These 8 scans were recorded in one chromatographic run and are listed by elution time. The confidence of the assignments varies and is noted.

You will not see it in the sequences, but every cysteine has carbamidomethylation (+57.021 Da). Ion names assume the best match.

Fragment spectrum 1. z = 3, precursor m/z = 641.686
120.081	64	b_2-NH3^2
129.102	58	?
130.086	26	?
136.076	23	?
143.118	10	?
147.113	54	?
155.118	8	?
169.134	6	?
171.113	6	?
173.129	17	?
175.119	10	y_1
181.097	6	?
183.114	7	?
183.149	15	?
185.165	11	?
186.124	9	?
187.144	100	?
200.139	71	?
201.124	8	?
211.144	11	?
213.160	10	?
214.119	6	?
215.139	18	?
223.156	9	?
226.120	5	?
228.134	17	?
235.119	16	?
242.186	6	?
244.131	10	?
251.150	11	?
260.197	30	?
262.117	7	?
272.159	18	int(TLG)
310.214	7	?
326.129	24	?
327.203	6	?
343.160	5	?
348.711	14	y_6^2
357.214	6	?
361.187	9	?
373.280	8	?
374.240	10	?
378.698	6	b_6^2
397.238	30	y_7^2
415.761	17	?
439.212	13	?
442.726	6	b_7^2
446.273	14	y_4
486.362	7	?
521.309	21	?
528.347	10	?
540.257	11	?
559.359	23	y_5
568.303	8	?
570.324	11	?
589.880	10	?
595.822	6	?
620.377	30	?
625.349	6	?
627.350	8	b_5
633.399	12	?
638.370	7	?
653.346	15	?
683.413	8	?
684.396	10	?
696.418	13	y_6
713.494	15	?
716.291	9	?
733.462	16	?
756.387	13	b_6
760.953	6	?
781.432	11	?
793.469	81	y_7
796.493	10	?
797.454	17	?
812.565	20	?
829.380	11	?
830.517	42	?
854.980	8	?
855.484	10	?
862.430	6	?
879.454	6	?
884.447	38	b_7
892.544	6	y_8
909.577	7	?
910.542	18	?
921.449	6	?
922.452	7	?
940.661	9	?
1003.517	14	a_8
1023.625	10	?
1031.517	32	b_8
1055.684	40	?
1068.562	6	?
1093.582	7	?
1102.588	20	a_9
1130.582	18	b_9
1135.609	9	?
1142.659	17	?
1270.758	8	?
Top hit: VRVE[Methyl]EEQFVPHLTLGR (very low) or VRVEE[Methyl]EQFVPHLTLGR (very low) or VR[Methyl]VEEEQFVPHLTLGR (very low)
Localization is not certain.

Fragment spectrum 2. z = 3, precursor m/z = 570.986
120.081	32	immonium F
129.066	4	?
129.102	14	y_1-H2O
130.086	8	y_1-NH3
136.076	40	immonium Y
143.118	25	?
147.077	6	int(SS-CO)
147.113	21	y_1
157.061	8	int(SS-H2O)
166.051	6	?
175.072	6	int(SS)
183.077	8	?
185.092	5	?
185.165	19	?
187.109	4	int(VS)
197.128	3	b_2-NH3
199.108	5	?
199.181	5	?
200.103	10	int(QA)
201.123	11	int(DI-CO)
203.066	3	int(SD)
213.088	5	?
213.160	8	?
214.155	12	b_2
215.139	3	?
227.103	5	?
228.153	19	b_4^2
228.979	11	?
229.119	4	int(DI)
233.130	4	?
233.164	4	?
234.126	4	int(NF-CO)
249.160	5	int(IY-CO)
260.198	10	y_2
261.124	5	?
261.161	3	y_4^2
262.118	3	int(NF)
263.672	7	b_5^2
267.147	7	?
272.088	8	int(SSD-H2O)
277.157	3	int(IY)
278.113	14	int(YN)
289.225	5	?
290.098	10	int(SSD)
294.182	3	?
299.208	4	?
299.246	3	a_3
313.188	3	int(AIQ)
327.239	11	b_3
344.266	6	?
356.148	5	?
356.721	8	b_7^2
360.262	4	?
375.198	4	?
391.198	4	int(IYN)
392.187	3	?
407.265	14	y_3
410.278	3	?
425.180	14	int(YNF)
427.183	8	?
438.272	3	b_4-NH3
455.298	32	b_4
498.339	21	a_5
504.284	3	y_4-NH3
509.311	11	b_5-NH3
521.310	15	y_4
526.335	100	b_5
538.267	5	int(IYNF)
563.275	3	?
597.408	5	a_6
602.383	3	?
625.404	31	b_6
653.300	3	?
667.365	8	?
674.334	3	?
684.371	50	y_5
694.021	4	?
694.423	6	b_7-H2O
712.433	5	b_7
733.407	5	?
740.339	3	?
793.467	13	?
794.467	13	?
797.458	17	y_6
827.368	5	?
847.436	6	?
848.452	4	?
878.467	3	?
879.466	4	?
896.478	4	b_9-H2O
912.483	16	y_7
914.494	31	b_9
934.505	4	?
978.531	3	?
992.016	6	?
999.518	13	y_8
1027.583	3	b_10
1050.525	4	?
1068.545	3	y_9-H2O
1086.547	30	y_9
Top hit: K[Methyl]AIQAVSSDIYNFLK (fairly high)
Order not fixed by the main ion series: K1-A2

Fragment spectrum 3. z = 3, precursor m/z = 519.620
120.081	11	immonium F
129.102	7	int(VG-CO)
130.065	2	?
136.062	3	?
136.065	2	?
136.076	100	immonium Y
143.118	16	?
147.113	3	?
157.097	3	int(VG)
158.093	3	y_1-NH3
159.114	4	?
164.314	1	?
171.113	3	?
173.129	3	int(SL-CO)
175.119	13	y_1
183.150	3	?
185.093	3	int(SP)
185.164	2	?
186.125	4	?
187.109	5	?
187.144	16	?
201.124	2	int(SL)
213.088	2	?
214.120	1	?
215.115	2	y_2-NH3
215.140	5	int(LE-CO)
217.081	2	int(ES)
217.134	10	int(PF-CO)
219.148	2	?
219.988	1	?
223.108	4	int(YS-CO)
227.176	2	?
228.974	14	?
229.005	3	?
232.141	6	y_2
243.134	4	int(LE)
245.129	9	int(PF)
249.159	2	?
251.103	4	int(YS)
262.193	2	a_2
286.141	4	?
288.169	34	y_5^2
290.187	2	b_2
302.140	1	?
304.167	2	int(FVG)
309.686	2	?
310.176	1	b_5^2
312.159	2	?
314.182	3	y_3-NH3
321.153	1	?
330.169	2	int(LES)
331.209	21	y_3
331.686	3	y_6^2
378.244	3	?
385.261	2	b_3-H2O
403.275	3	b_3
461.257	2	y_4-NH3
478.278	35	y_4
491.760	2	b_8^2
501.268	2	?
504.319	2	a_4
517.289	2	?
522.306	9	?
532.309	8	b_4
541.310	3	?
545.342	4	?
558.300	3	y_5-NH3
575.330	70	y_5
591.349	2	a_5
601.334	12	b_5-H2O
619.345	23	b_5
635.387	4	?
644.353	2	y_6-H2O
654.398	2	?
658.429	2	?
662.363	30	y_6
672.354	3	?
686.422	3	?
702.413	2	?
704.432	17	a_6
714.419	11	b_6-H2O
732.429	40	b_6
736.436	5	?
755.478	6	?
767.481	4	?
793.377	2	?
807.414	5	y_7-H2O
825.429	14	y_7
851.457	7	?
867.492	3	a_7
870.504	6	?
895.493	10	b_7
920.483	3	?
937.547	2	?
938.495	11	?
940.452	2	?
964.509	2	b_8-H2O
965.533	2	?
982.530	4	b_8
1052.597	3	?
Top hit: K[Methyl]FLESLYSPFVGR (fairly high)
Order not fixed by the main ion series: K1-F2

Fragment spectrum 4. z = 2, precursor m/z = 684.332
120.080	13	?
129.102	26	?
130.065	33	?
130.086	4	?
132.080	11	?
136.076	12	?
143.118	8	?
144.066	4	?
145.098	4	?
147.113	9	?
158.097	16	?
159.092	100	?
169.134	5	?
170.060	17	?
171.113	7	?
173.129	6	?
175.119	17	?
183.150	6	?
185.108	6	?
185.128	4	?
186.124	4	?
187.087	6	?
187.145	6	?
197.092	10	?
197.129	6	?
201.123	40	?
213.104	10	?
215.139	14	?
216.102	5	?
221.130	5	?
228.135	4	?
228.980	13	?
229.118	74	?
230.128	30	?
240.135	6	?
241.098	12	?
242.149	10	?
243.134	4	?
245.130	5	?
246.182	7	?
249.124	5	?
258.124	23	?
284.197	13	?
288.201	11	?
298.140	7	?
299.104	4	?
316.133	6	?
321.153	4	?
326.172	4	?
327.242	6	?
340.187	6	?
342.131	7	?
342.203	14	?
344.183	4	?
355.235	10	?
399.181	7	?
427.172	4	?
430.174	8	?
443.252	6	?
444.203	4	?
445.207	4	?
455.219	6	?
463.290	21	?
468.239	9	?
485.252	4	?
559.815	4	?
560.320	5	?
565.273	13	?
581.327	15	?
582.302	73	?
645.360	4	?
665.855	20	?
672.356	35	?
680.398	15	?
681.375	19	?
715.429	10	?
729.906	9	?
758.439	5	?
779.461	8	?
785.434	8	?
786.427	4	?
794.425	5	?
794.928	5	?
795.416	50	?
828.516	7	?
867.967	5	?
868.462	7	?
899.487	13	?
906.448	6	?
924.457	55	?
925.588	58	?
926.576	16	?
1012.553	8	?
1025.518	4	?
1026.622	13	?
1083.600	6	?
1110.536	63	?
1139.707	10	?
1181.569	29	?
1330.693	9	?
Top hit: none found

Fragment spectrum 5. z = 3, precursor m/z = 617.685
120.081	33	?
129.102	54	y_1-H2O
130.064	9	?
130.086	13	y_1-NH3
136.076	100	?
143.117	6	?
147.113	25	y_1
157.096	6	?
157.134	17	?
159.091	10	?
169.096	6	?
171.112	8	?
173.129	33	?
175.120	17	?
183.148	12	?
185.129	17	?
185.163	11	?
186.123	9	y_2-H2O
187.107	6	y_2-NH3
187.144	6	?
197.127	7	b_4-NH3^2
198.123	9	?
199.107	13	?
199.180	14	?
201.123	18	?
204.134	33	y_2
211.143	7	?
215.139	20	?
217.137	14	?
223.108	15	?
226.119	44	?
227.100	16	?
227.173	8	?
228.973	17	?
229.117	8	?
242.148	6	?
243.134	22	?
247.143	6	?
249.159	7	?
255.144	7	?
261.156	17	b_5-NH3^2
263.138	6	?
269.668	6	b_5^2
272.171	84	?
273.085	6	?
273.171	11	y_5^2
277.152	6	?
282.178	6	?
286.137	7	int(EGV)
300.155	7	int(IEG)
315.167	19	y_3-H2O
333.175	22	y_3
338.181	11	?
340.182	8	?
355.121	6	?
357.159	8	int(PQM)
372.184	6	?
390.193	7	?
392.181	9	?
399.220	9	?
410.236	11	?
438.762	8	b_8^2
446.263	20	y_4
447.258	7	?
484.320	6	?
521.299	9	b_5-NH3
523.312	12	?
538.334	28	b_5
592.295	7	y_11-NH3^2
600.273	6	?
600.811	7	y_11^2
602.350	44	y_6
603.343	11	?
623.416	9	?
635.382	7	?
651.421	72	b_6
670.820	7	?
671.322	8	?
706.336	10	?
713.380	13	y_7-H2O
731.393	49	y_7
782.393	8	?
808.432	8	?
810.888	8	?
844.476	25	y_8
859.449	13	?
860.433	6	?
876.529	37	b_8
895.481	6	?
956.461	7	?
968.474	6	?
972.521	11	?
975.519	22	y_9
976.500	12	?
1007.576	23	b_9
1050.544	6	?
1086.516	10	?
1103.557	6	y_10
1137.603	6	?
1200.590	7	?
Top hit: K[Methyl]PGLQIPQMIEGVLEGK (medium)

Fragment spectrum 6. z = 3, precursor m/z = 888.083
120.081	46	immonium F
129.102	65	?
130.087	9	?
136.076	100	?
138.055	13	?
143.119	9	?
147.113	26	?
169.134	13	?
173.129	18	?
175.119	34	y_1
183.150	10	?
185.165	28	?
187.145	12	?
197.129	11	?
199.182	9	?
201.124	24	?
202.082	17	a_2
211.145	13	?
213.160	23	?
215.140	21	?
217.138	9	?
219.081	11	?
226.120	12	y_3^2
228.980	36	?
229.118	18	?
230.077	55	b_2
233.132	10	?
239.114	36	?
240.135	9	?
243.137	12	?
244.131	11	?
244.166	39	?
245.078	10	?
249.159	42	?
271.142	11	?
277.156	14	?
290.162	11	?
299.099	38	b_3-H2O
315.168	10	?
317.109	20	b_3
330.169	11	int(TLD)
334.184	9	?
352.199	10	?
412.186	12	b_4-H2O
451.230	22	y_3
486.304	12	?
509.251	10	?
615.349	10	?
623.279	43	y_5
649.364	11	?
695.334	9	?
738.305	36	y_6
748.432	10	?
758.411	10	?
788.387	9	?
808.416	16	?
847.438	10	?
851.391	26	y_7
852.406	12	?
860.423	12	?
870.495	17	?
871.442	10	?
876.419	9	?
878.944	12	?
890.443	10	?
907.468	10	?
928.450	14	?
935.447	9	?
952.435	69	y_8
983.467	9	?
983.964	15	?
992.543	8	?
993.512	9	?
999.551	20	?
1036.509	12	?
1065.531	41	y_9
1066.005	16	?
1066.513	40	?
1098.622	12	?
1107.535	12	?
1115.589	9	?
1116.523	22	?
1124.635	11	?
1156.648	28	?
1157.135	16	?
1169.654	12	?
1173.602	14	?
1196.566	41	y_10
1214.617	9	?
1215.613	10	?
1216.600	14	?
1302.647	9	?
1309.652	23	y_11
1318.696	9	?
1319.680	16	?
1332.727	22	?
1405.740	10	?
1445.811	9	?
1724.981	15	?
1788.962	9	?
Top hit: NDSLTFQSGEDRLMITLDGDFER at M+3 (high)
Order not fixed by the main ion series: N1-D2, L4-R12, G19-D20, F21-E22

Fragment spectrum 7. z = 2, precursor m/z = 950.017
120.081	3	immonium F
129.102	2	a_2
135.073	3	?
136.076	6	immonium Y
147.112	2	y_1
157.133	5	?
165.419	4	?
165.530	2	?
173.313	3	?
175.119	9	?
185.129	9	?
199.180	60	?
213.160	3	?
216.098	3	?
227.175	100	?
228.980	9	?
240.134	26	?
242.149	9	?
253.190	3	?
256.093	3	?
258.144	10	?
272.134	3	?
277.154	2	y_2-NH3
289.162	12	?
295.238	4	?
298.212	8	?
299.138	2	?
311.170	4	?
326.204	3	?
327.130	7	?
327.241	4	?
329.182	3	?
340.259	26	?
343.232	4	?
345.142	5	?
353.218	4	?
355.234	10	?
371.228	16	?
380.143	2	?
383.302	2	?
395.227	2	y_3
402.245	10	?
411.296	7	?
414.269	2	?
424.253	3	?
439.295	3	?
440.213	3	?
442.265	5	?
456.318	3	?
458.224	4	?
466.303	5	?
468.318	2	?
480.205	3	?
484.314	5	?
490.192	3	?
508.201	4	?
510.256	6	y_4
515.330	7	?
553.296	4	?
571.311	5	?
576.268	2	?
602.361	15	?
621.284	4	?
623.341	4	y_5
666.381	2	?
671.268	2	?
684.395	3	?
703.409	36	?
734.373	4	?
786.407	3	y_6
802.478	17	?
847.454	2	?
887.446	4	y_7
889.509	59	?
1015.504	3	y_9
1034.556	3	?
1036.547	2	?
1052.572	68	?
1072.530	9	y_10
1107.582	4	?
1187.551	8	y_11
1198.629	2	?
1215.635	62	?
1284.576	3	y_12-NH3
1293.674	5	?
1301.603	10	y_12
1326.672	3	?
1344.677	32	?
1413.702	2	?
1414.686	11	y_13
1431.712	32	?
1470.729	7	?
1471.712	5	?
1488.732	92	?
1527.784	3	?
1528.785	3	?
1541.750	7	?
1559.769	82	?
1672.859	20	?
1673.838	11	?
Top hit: GVILVLNDGGATYLDTFK at M+3 (fairly high)
Order not fixed by the main ion series: G1-V5, G10-A11, T16-F17

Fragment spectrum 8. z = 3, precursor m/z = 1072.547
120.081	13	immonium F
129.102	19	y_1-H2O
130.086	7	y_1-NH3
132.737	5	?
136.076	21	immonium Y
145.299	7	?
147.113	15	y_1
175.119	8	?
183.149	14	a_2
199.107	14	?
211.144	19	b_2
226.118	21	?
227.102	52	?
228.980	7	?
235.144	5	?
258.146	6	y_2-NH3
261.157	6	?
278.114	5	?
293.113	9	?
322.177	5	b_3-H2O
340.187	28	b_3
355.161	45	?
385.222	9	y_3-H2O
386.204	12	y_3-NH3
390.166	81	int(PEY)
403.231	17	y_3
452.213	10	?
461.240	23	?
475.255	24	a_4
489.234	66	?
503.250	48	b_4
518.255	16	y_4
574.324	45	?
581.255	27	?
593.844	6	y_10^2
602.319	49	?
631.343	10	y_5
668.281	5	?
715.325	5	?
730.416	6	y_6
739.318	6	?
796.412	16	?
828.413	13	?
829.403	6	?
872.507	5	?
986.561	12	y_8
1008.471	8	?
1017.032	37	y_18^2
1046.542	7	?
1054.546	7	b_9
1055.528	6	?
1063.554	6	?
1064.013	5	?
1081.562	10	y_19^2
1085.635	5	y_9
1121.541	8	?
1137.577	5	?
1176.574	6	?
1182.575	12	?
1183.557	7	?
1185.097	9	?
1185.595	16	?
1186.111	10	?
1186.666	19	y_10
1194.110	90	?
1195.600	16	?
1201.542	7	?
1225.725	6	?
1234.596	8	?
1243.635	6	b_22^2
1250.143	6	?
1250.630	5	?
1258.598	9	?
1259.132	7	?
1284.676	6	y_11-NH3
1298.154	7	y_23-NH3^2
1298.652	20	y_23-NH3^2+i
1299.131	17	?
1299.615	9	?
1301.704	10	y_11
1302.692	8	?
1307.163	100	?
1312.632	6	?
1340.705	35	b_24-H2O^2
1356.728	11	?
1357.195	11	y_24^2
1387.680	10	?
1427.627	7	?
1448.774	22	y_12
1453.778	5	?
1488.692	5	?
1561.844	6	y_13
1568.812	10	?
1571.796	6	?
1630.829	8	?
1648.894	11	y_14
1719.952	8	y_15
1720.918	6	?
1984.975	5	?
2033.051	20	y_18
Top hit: IPEYTPE[Methyl]PLEPSEASIFDTVNK[Methyl]VIDQQK (medium)

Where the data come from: Experimental condition: organism: Metallosphaera javensis and Candidatus Micrarchaeota ARM-1; material: whole cells; treatment: co-culture with symbiont ARM-1. The peptides result from digestion with trypsin. The fragmentation method was HCD, and the measurements were made on Orbitrap Exploris 480.